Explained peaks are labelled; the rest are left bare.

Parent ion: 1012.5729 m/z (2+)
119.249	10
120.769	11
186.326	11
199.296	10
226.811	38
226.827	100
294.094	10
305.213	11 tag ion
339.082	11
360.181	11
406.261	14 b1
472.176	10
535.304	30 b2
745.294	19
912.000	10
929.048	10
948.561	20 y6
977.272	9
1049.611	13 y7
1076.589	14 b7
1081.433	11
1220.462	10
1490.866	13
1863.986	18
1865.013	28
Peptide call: (tmtpro)-TEPLTETPELSAK(tmtpro)
P(correct): 0.90
Alternatives: none found
Modifications: a TMTpro tag on the N-terminus and a TMTpro tag on K13 | Molecular formula: C77[13C]14H152N16[15N]4O30 | Error: -1.1 ppm | Share of listed intensity explained: 23% | Cleavages seen: 4 of 12

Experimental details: Cleaved with trypsin. MS instrument: Orbitrap Fusion Lumos.